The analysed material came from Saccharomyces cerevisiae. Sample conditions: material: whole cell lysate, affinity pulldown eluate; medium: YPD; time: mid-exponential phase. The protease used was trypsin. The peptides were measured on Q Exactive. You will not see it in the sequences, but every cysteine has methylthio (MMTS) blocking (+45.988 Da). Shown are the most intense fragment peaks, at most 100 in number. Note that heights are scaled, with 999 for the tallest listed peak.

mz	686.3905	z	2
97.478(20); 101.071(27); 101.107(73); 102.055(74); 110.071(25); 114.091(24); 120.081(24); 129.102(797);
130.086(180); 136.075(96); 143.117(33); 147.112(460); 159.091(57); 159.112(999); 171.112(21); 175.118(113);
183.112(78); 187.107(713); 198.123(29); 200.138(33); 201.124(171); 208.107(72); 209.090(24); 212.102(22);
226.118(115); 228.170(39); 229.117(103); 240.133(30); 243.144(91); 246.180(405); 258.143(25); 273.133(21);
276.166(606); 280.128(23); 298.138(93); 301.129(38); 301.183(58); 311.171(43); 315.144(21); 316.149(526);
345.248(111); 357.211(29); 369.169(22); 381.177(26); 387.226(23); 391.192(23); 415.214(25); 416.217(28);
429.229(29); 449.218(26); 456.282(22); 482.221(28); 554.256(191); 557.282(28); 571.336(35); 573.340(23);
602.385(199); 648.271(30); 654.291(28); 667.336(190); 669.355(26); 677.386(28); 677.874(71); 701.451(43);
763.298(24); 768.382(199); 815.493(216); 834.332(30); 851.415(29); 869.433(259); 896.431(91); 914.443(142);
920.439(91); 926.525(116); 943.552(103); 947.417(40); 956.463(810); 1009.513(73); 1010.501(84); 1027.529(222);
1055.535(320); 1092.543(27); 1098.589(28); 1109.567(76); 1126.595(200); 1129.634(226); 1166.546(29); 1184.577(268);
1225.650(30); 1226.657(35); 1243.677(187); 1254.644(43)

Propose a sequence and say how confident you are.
{"KNWQNVGSLVVK": "99%"}

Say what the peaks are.
101.071 imm Q, 101.107 a1, 129.102 y1-H2O, 130.086 y1-NH3, 147.112 y1, 159.091 imm W, 226.118 b2-NH3, 228.170 y2-H2O, 240.133 internal GSL-H2O, 243.144 b2, 246.180 y2, 258.143 internal GSL, 345.248 y3, 357.211 internal VGSL, 557.282 b4, 602.385 y6, 654.291 b5-NH3, 677.386 precursor-H2O++, 677.874 precursor-NH3++, 701.451 y7, 815.493 y8, 896.431 b8-H2O, 914.443 b8, 926.525 y9-NH3, 943.552 y9, 1009.513 b9-H2O, 1010.501 b9-NH3, 1027.529 b9, 1109.567 b10-NH3, 1126.595 b10, 1129.634 y10, 1226.657 y11-NH3, 1243.677 y11

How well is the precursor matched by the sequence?
The theoretical m/z is 686.3908, which gives an error of -0.4 ppm.

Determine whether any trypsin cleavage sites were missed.
The chain stayed uncut after K1, which makes 1.

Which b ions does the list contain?
b2, b4, b8, b9 and b10.

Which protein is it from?
Large ribosomal subunit protein uL1A (RPL1A, P0CX43), residues 196 to 207.